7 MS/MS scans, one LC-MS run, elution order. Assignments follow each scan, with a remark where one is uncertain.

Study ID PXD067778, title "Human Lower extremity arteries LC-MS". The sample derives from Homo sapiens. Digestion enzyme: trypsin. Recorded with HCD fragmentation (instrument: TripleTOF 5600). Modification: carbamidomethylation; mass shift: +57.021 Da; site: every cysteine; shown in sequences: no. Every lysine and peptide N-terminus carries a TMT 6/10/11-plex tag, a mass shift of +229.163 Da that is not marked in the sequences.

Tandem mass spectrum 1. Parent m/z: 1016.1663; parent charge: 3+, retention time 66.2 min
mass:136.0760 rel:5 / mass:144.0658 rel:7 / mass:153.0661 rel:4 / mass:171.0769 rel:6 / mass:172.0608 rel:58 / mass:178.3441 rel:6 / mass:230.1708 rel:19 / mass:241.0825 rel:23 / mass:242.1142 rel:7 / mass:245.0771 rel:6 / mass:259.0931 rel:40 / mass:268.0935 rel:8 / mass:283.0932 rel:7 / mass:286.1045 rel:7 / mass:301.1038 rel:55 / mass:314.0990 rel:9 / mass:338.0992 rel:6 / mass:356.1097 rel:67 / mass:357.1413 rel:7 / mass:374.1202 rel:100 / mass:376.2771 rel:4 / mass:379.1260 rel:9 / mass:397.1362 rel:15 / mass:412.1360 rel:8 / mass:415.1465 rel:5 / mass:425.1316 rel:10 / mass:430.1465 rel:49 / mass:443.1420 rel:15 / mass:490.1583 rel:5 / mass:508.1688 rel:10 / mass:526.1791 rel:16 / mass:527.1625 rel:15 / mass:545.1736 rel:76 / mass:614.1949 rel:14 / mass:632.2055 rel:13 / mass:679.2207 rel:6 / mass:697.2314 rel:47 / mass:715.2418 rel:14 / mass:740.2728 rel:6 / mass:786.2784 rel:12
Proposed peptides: {"INNLTESDQGEYVCEISGEGGTSK via the M+1 peak": "about even, 55%", "WSLWSTWAPCSVTCSEGSQLRYR": "less likely, 15%"}
Observed mass: 3045.477 Da (M+1 peak)
Peak identities under the best match:
mass:136.0760 rel:5 id:imm Y / mass:144.0658 rel:7 id:none / mass:153.0661 rel:4 id:none / mass:171.0769 rel:6 id:none / mass:172.0608 rel:58 id:none / mass:178.3441 rel:6 id:none / mass:230.1708 rel:19 id:whole tag / mass:241.0825 rel:23 id:none / mass:242.1142 rel:7 id:none / mass:245.0771 rel:6 id:none / mass:259.0931 rel:40 id:none / mass:268.0935 rel:8 id:none / mass:283.0932 rel:7 id:none / mass:286.1045 rel:7 id:none / mass:301.1038 rel:55 id:none / mass:314.0990 rel:9 id:none / mass:338.0992 rel:6 id:none / mass:356.1097 rel:67 id:none / mass:357.1413 rel:7 id:none / mass:374.1202 rel:100 id:none / mass:376.2771 rel:4 id:y1 / mass:379.1260 rel:9 id:none / mass:397.1362 rel:15 id:none / mass:412.1360 rel:8 id:none / mass:415.1465 rel:5 id:none / mass:425.1316 rel:10 id:none / mass:430.1465 rel:49 id:none / mass:443.1420 rel:15 id:none / mass:490.1583 rel:5 id:none / mass:508.1688 rel:10 id:none / mass:526.1791 rel:16 id:none / mass:527.1625 rel:15 id:none / mass:545.1736 rel:76 id:none / mass:614.1949 rel:14 id:none / mass:632.2055 rel:13 id:none / mass:679.2207 rel:6 id:none / mass:697.2314 rel:47 id:none / mass:715.2418 rel:14 id:none / mass:740.2728 rel:6 id:none / mass:786.2784 rel:12 id:none

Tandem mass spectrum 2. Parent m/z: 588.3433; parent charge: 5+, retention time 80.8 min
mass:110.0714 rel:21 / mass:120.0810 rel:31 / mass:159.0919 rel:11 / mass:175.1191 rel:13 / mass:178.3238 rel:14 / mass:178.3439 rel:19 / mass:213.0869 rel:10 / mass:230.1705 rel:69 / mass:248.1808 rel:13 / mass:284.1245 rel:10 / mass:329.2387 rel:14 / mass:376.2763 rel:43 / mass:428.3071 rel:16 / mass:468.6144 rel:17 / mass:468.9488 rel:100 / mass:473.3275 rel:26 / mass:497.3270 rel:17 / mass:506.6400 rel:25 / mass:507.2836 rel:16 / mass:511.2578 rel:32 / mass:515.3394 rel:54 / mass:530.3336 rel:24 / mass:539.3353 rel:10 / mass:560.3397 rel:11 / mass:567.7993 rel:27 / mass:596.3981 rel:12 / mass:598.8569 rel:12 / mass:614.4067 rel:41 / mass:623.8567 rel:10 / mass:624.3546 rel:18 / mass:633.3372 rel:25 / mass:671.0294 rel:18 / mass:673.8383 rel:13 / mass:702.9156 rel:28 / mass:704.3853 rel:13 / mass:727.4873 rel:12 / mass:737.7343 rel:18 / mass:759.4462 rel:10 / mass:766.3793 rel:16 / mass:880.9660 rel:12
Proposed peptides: {"VVSVLTVLHQDWLNGKEYK, carrying a sodium ion in place of a proton (+21.982 Da) at an undetermined site": "highly likely, 90%"}
Observed mass: 2936.680 Da
Peak identities:
mass:110.0714 rel:21 id:imm H / mass:120.0810 rel:31 id:none / mass:159.0919 rel:11 id:imm W / mass:175.1191 rel:13 id:none / mass:178.3238 rel:14 id:none / mass:178.3439 rel:19 id:none / mass:213.0869 rel:10 id:none / mass:230.1705 rel:69 id:whole tag / mass:248.1808 rel:13 id:none / mass:284.1245 rel:10 id:none / mass:329.2387 rel:14 id:b1 / mass:376.2763 rel:43 id:y1 / mass:428.3071 rel:16 id:b2 / mass:468.6144 rel:17 id:none / mass:468.9488 rel:100 id:none / mass:473.3275 rel:26 id:none / mass:497.3270 rel:17 id:b3-H2O / mass:506.6400 rel:25 id:none / mass:507.2836 rel:16 id:none / mass:511.2578 rel:32 id:none / mass:515.3394 rel:54 id:b3 / mass:530.3336 rel:24 id:none / mass:539.3353 rel:10 id:y2 / mass:560.3397 rel:11 id:none / mass:567.7993 rel:27 id:none / mass:596.3981 rel:12 id:b4-H2O / mass:598.8569 rel:12 id:y6²⁺ / mass:614.4067 rel:41 id:b4 / mass:623.8567 rel:10 id:none / mass:624.3546 rel:18 id:none / mass:633.3372 rel:25 id:y11³⁺ / mass:671.0294 rel:18 id:y12³⁺ / mass:673.8383 rel:13 id:none / mass:702.9156 rel:28 id:none / mass:704.3853 rel:13 id:none / mass:727.4873 rel:12 id:b5 / mass:737.7343 rel:18 id:y14³⁺ / mass:759.4462 rel:10 id:none / mass:766.3793 rel:16 id:none / mass:880.9660 rel:12 id:y10²⁺

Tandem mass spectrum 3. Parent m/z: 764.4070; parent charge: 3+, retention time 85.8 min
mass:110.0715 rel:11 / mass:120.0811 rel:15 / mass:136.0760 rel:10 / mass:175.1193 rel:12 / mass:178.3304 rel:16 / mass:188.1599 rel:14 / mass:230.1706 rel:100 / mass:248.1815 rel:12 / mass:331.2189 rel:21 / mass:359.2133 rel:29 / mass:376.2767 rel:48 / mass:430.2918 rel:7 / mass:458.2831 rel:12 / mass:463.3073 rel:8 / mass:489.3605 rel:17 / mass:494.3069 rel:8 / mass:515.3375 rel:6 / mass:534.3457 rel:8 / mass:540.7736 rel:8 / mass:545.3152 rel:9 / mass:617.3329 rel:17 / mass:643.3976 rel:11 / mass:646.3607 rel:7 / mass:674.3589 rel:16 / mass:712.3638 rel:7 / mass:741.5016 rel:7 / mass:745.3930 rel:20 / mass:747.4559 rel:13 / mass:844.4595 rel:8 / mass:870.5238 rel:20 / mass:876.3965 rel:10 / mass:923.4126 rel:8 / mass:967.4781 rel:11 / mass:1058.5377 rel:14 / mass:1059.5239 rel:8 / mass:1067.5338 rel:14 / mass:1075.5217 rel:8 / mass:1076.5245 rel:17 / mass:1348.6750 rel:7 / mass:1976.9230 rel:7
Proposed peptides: {"EVSEAVVDTLESEYLK + a sodium ion in place of a proton (+21.982 Da) (site open)": "highly likely, 90%"}
Observed mass: 2290.199 Da
Peak identities:
mass:110.0715 rel:11 id:none / mass:120.0811 rel:15 id:none / mass:136.0760 rel:10 id:imm Y / mass:175.1193 rel:12 id:none / mass:178.3304 rel:16 id:none / mass:188.1599 rel:14 id:none / mass:230.1706 rel:100 id:whole tag / mass:248.1815 rel:12 id:none / mass:331.2189 rel:21 id:a1 / mass:359.2133 rel:29 id:b1 / mass:376.2767 rel:48 id:y1 / mass:430.2918 rel:7 id:a2 / mass:458.2831 rel:12 id:b2 / mass:463.3073 rel:8 id:none / mass:489.3605 rel:17 id:y2 / mass:494.3069 rel:8 id:none / mass:515.3375 rel:6 id:none / mass:534.3457 rel:8 id:none / mass:540.7736 rel:8 id:none / mass:545.3152 rel:9 id:b3 / mass:617.3329 rel:17 id:y8²⁺ / mass:643.3976 rel:11 id:none / mass:646.3607 rel:7 id:a4 / mass:674.3589 rel:16 id:b4 / mass:712.3638 rel:7 id:none / mass:741.5016 rel:7 id:none / mass:745.3930 rel:20 id:b5 / mass:747.4559 rel:13 id:none / mass:844.4595 rel:8 id:b6 / mass:870.5238 rel:20 id:none / mass:876.3965 rel:10 id:none / mass:923.4126 rel:8 id:none / mass:967.4781 rel:11 id:none / mass:1058.5377 rel:14 id:none / mass:1059.5239 rel:8 id:none / mass:1067.5338 rel:14 id:none / mass:1075.5217 rel:8 id:none / mass:1076.5245 rel:17 id:none / mass:1348.6750 rel:7 id:y9 / mass:1976.9230 rel:7 id:none

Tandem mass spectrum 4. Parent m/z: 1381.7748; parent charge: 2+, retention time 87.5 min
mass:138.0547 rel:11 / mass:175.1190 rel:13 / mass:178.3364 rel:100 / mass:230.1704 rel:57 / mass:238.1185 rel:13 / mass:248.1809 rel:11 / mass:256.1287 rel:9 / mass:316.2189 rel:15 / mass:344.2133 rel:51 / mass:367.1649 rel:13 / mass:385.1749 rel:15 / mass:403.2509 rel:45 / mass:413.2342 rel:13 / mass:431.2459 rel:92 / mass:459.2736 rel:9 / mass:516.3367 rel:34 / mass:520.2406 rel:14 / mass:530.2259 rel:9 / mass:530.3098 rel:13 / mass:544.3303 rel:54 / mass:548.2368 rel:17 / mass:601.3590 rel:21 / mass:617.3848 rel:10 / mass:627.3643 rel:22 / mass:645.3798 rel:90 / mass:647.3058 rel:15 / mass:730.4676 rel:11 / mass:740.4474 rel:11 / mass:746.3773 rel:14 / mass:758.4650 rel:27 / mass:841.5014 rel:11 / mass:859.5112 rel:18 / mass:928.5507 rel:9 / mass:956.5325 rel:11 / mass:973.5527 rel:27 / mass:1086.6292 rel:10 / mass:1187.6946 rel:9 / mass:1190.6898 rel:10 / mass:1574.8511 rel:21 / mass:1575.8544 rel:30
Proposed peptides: {"NSITLTNLTPGTEYVVSIVALNGR via the M+1 peak": "almost certain, 99%"}
Monoisotopic mass: 2760.5224 Da
Observed mass: 2761.535 Da (M+1 peak)
Order not shown by the fragments: P10-E13, Y14-V15, V16-V19, L21-G23
Peak identities:
mass:138.0547 rel:11 id:none / mass:175.1190 rel:13 id:y1 / mass:178.3364 rel:100 id:none / mass:230.1704 rel:57 id:whole tag / mass:238.1185 rel:13 id:TPG-H2O internal / mass:248.1809 rel:11 id:none / mass:256.1287 rel:9 id:TPG internal / mass:316.2189 rel:15 id:a1 / mass:344.2133 rel:51 id:b1 / mass:367.1649 rel:13 id:none / mass:385.1749 rel:15 id:PGTE internal / mass:403.2509 rel:45 id:a2 / mass:413.2342 rel:13 id:b2-H2O / mass:431.2459 rel:92 id:b2 / mass:459.2736 rel:9 id:y4 / mass:516.3367 rel:34 id:a3 / mass:520.2406 rel:14 id:none / mass:530.2259 rel:9 id:none / mass:530.3098 rel:13 id:y5 / mass:544.3303 rel:54 id:b3 / mass:548.2368 rel:17 id:PGTEY internal / mass:601.3590 rel:21 id:none / mass:617.3848 rel:10 id:a4 / mass:627.3643 rel:22 id:b4-H2O / mass:645.3798 rel:90 id:b4 / mass:647.3058 rel:15 id:PGTEYV internal / mass:730.4676 rel:11 id:a5 / mass:740.4474 rel:11 id:b5-H2O / mass:746.3773 rel:14 id:none / mass:758.4650 rel:27 id:b5 / mass:841.5014 rel:11 id:b6-H2O / mass:859.5112 rel:18 id:b6 / mass:928.5507 rel:9 id:y9 / mass:956.5325 rel:11 id:b7-NH3 / mass:973.5527 rel:27 id:b7 / mass:1086.6292 rel:10 id:b8 / mass:1187.6946 rel:9 id:b9 / mass:1190.6898 rel:10 id:y11 / mass:1574.8511 rel:21 id:y15 / mass:1575.8544 rel:30 id:y15 iso1

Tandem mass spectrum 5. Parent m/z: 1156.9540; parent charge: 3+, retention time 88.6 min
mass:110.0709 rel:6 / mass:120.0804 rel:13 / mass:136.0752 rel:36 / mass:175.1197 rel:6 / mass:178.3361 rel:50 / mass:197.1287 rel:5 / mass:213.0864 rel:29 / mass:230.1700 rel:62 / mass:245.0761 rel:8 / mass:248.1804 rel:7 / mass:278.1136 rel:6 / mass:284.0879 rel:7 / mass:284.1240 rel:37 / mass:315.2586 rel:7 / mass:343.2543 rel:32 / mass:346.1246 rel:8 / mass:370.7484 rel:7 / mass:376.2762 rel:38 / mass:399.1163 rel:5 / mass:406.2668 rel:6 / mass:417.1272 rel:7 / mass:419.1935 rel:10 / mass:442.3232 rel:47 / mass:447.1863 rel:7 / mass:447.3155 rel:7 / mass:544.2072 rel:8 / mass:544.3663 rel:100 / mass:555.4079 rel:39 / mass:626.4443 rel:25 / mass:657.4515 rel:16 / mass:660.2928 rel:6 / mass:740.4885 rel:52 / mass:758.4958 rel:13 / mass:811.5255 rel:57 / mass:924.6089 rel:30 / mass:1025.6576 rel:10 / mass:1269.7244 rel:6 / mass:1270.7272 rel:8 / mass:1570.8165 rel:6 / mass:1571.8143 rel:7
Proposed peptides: {"LVIANALTEDEGDYVFAPDAYNVTLPAK via the M+1 peak": "almost certain, 98%"}
Monoisotopic mass: 3466.8277 Da
Observed mass: 3467.840 Da (M+1 peak)
Order not shown by the fragments: E9-D10, E11-D13, Y14-V23
Peak identities:
mass:110.0709 rel:6 id:none / mass:120.0804 rel:13 id:imm F / mass:136.0752 rel:36 id:imm Y / mass:175.1197 rel:6 id:none / mass:178.3361 rel:50 id:none / mass:197.1287 rel:5 id:none / mass:213.0864 rel:29 id:PD internal / mass:230.1700 rel:62 id:whole tag / mass:245.0761 rel:8 id:ED internal / mass:248.1804 rel:7 id:none / mass:278.1136 rel:6 id:YN internal / mass:284.0879 rel:7 id:none / mass:284.1240 rel:37 id:APD internal / mass:315.2586 rel:7 id:a1 / mass:343.2543 rel:32 id:b1 / mass:346.1246 rel:8 id:TED internal / mass:370.7484 rel:7 id:y5-H2O²⁺ / mass:376.2762 rel:38 id:y1 / mass:399.1163 rel:5 id:none / mass:406.2668 rel:6 id:none / mass:417.1272 rel:7 id:DEGD internal / mass:419.1935 rel:10 id:none / mass:442.3232 rel:47 id:b2 / mass:447.1863 rel:7 id:PDAY internal / mass:447.3155 rel:7 id:y2 / mass:544.2072 rel:8 id:none / mass:544.3663 rel:100 id:y3 / mass:555.4079 rel:39 id:b3 / mass:626.4443 rel:25 id:b4 / mass:657.4515 rel:16 id:y4 / mass:660.2928 rel:6 id:none / mass:740.4885 rel:52 id:b5 / mass:758.4958 rel:13 id:y5 / mass:811.5255 rel:57 id:b6 / mass:924.6089 rel:30 id:b7 / mass:1025.6576 rel:10 id:b8 / mass:1269.7244 rel:6 id:b10 / mass:1270.7272 rel:8 id:b10 iso1 / mass:1570.8165 rel:6 id:b13 / mass:1571.8143 rel:7 id:b13 iso1

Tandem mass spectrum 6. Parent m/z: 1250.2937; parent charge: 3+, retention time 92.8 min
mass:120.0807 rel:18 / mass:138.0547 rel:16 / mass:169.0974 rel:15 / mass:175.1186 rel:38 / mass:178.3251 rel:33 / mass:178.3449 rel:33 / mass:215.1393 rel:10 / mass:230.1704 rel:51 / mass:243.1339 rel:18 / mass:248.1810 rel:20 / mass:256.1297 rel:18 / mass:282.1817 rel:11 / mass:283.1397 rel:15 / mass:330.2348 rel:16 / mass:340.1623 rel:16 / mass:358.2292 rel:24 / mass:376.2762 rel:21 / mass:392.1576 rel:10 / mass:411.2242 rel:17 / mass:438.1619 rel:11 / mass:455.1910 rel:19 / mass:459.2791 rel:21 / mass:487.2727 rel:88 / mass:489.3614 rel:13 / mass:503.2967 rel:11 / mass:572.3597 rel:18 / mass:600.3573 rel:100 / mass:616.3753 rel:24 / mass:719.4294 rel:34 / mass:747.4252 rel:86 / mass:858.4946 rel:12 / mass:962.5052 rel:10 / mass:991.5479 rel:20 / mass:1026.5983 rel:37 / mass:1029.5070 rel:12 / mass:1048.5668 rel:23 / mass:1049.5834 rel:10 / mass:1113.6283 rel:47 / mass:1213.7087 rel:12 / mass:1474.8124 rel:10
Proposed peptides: {"QELFPFGPGQGDLELEDGDDFVSPALELSGALR via the M+1 peak": "highly likely, 90%"}
Monoisotopic mass: 3746.8518 Da
Observed mass: 3747.859 Da (M+1 peak)
Order not shown by the fragments: P5-F6, P8-V22, P24-E27, S29-L32
Peak identities:
mass:120.0807 rel:18 id:imm F / mass:138.0547 rel:16 id:none / mass:169.0974 rel:15 id:PA internal / mass:175.1186 rel:38 id:y1 / mass:178.3251 rel:33 id:none / mass:178.3449 rel:33 id:none / mass:215.1393 rel:10 id:EL-CO internal / mass:230.1704 rel:51 id:whole tag / mass:243.1339 rel:18 id:EL internal / mass:248.1810 rel:20 id:none / mass:256.1297 rel:18 id:SPA internal / mass:282.1817 rel:11 id:PAL internal / mass:283.1397 rel:15 id:PGQ internal / mass:330.2348 rel:16 id:a1 / mass:340.1623 rel:16 id:GPGQ internal / mass:358.2292 rel:24 id:b1 / mass:376.2762 rel:21 id:none / mass:392.1576 rel:10 id:none / mass:411.2242 rel:17 id:PALE internal / mass:438.1619 rel:11 id:none / mass:455.1910 rel:19 id:PGQGD internal / mass:459.2791 rel:21 id:a2 / mass:487.2727 rel:88 id:b2 / mass:489.3614 rel:13 id:none / mass:503.2967 rel:11 id:y5 / mass:572.3597 rel:18 id:a3 / mass:600.3573 rel:100 id:b3 / mass:616.3753 rel:24 id:y6 / mass:719.4294 rel:34 id:a4 / mass:747.4252 rel:86 id:b4 / mass:858.4946 rel:12 id:none / mass:962.5052 rel:10 id:none / mass:991.5479 rel:20 id:b6 / mass:1026.5983 rel:37 id:y10 / mass:1029.5070 rel:12 id:none / mass:1048.5668 rel:23 id:b7 / mass:1049.5834 rel:10 id:none / mass:1113.6283 rel:47 id:y11 / mass:1213.7087 rel:12 id:none / mass:1474.8124 rel:10 id:none

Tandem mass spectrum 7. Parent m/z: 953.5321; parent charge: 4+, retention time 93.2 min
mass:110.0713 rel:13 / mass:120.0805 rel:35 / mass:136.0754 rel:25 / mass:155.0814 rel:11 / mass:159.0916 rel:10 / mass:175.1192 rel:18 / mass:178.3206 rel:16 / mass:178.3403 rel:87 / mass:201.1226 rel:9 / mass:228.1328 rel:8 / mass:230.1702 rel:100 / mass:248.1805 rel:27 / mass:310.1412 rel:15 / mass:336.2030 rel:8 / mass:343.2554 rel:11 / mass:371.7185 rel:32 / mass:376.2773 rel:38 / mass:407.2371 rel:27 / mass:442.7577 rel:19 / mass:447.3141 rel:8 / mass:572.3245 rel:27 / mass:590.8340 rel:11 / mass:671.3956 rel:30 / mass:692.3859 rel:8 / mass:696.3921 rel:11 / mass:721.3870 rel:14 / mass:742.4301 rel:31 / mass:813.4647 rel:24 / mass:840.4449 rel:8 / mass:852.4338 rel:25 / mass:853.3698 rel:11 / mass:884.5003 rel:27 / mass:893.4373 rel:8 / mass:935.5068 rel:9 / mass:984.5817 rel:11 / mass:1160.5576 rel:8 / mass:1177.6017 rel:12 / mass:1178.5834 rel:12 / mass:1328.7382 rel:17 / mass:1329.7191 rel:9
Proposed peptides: {"AAEAVAAAVGTGATTAAVMAAAGIAAIGPAKELEAER via the M+1 peak": "about even, 60%"}
Observed mass: 3810.099 Da (M+1 peak)
Peak identities:
mass:110.0713 rel:13 id:none / mass:120.0805 rel:35 id:none / mass:136.0754 rel:25 id:none / mass:155.0814 rel:11 id:none / mass:159.0916 rel:10 id:none / mass:175.1192 rel:18 id:y1 / mass:178.3206 rel:16 id:none / mass:178.3403 rel:87 id:none / mass:201.1226 rel:9 id:none / mass:228.1328 rel:8 id:AVG internal / mass:230.1702 rel:100 id:whole tag / mass:248.1805 rel:27 id:none / mass:310.1412 rel:15 id:none / mass:336.2030 rel:8 id:none / mass:343.2554 rel:11 id:none / mass:371.7185 rel:32 id:none / mass:376.2773 rel:38 id:none / mass:407.2371 rel:27 id:none / mass:442.7577 rel:19 id:none / mass:447.3141 rel:8 id:none / mass:572.3245 rel:27 id:b4 / mass:590.8340 rel:11 id:none / mass:671.3956 rel:30 id:b5 / mass:692.3859 rel:8 id:none / mass:696.3921 rel:11 id:none / mass:721.3870 rel:14 id:none / mass:742.4301 rel:31 id:b6 / mass:813.4647 rel:24 id:b7 / mass:840.4449 rel:8 id:none / mass:852.4338 rel:25 id:none / mass:853.3698 rel:11 id:none / mass:884.5003 rel:27 id:b8 / mass:893.4373 rel:8 id:none / mass:935.5068 rel:9 id:none / mass:984.5817 rel:11 id:none / mass:1160.5576 rel:8 id:none / mass:1177.6017 rel:12 id:none / mass:1178.5834 rel:12 id:none / mass:1328.7382 rel:17 id:y10 / mass:1329.7191 rel:9 id:none